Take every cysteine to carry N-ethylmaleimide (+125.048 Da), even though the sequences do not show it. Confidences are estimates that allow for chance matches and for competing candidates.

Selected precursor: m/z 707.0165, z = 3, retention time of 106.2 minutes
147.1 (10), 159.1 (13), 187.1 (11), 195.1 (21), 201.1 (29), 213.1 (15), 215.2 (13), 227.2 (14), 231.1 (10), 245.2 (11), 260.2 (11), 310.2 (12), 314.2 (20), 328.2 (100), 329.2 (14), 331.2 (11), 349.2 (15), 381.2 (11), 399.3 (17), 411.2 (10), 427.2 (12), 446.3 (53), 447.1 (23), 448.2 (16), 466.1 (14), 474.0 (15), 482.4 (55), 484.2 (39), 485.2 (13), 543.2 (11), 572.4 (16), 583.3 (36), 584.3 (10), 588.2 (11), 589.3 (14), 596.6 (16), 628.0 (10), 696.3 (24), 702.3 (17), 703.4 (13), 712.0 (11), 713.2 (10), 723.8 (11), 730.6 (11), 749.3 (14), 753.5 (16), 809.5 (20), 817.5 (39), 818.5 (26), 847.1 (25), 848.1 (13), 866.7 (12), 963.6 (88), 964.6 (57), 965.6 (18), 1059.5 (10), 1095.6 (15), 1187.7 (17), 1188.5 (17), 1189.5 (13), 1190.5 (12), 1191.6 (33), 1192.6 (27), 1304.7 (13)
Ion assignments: 349.2 y3 +SSR, 446.3 y4 +P, 583.3 y5 +H, 696.3 y6 +L, 809.5 y7 +L, 963.6 y9 +PG, 482.4 y9^2, 1191.6 y10 +C, 596.6 y10^2, 1304.7 y11 +L, 847.1 y15^2, 213.1 b2 +(ac)-LG, 328.2 b3 +D, 427.2 b4 +V, 484.2 b5 +G, 245.2 y2-NH3, 331.2 y3-H2O, 195.1 b2-H2O, 310.2 b3-H2O, 485.2 b5 13C, 584.3 y5 13C, 964.6 y9 13C, 1192.6 y10 13C
Candidate: (ac)-LGDVGMAELCPGLLHPSSR
Conf.: strong
Modifications: acetylation on the N-terminus
Chemical formula: C91H147N25O29S2
Precursor error: +1.8 ppm
Matched intensity: 54%
Cleavages seen: 12 of 18
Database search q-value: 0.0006
Protein match: Ribonuclease inhibitor (RNH1, P13489)
Position in protein: 239-257

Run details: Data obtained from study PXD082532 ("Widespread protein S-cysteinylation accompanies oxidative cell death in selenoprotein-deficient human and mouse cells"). Organisms in this study: Homo sapiens and Mus musculus. Recorded for this sample: extract: in-gel tryptic digest. The proteins had been digested by trypsin. Spectra from Orbitrap Fusion Lumos, fragmentation method HCD. Fragment masses are of low resolution, good to about 0.5 m/z.